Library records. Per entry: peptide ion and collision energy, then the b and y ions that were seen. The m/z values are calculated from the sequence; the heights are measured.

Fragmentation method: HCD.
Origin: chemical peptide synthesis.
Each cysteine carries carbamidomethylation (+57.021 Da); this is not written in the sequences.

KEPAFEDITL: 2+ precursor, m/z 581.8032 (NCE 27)
132.102	36	y1
233.150	100	y2
258.145	8	b2
346.234	1	y3
351.676	3	b6++
355.198	1	b3
409.190	9	b7++
426.235	7	b4
461.261	1	y4
465.732	3	b8++
516.256	30	b9++
573.303	18	b5
590.303	1	y5
702.346	12	b6
737.372	1	y6
817.373	77	b7
905.461	9	y8
930.457	92	b8
1031.504	37	b9

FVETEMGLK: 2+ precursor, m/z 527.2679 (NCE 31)
147.113	3	y1
247.144	21	b2
260.197	2	y2
317.218	8	y3
376.187	1	b3
448.259	10	y4
453.734	1	y8++
577.301	5	y5
678.349	22	y6
807.392	100	y7
906.460	18	y8

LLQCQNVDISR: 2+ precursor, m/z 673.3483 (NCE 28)
175.119	19	y1
227.175	46	b2
262.151	46	y2
355.234	35	b3
375.235	32	y3
416.220	5	y7++
490.262	70	y4
496.235	12	y8++
515.265	9	b4
560.264	82	y9++
589.330	23	y5
616.806	32	y10++
643.323	9	b5
703.373	52	y6
757.366	5	b6
831.432	46	y7
856.435	9	b7
971.461	5	b8
991.463	100	y8
1119.521	51	y9

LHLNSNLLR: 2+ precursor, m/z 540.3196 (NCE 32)
175.119	9	y1
251.150	84	b2
288.203	2	y2
340.180	1	b6++
364.234	18	b3
401.287	1	y3
478.277	1	b4
483.778	72	y8++
515.330	2	y4
602.362	8	y5
679.352	1	b6
716.405	45	y6
792.436	2	b7
829.489	100	y7
966.548	2	y8

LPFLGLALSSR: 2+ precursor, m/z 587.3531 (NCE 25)
175.119	1	y1
211.144	18	b2
262.151	2	y2
349.183	7	y3
358.213	28	b3
408.751	1	y8++
462.267	9	y4
471.297	14	b4
482.285	6	y9++
528.318	7	b5
530.811	100	y10++
533.304	19	y5
641.402	5	b6
646.388	9	y6
703.410	50	y7
712.439	4	b7
816.494	19	y8
825.523	2	b8
912.555	1	b9
963.562	20	y9
999.587	1	b10
1060.615	4	y10

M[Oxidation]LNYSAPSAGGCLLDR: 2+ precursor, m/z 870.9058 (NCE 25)
175.119	9	y1
261.127	24	b2
290.146	3	y2
375.170	10	b3
403.230	4	y3
523.258	4	y10++
538.233	17	b4
625.265	4	b5
696.302	9	b6
733.366	9	y6
790.388	11	y7
861.425	6	y8
1045.510	100	y10
1116.547	32	y11
1203.579	35	y12
1366.642	11	y13
1480.685	5	y14

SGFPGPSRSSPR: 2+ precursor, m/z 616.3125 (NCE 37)
145.061	7	b2
175.119	36	y1
272.172	15	y2
292.129	18	b3
359.204	8	y3
389.182	3	b4
393.714	7	y7++
422.225	4	y8++
446.236	19	y4
470.752	100	y9++
544.286	16	y10++
572.797	7	y11++
786.389	8	b8
843.443	7	y8
873.421	4	b9
940.496	18	y9
960.453	10	b10
1057.506	5	b11

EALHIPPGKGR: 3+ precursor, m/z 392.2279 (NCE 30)
175.119	16	y1
201.087	5	b2
232.140	15	y2
257.658	27	y5++
306.185	65	y6++
331.187	1	b6++
360.235	14	y3
362.727	8	y7++
417.257	59	y4
431.256	6	y8++
451.230	20	b4
487.798	2	y9++
514.310	100	y5
564.314	10	b5
611.362	54	y6
661.367	2	b6
724.446	7	y7

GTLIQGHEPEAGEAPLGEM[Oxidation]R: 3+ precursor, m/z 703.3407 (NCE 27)
159.076	5	b2
175.119	2	y1
272.160	27	b3
311.155	1	y5++
322.154	4	y2
359.681	77	y6++
385.245	6	b4
395.200	19	y7++
418.717	2	b8++
451.197	2	y3
459.721	1	y8++
467.243	1	b9++
488.232	1	y9++
508.218	21	y4
513.303	4	b5
523.750	1	y10++
531.764	9	b10++
567.283	10	b11++
595.794	11	b12++
621.302	12	y5
636.798	3	y12++
660.315	26	b13++
695.833	11	b14++
701.319	1	y13++
707.383	3	b7
718.355	100	y6
744.360	2	b15++
769.849	1	y14++
789.392	18	y7
798.360	6	y15++
836.426	15	b8
862.389	8	y16++
918.435	4	y8
918.931	7	y17++
933.479	1	b9
975.456	12	y9
975.473	12	y18++
1046.494	3	y10
1062.521	8	b10
1133.559	8	b11
1190.580	5	b12
1272.589	4	y12
1319.623	10	b13
1390.660	14	b14

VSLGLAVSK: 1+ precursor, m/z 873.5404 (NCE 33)
147.113	23	y1
187.108	13	b2
234.145	74	y2
333.213	59	y3
357.213	46	b4
404.250	100	y4
470.297	19	b5
517.334	19	y5
541.334	73	b6
574.356	43	y6
640.403	17	b7
687.440	28	y7
774.472	24	y8

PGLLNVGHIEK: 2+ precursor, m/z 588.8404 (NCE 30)
147.113	37	y1
155.081	75	b2
268.166	96	b3
276.155	32	y2
381.250	23	b4
389.239	24	y3
394.724	22	b8++
451.266	3	b9++
455.261	3	y8++
495.293	15	b5
511.803	11	y9++
515.788	26	b10++
526.298	14	y4
540.314	18	y10++
583.320	65	y5
594.361	24	b6
682.388	37	y6
788.441	36	b8
796.431	100	y7
901.525	23	b9
909.515	72	y8
1022.599	24	y9
1030.568	22	b10
1079.621	59	y10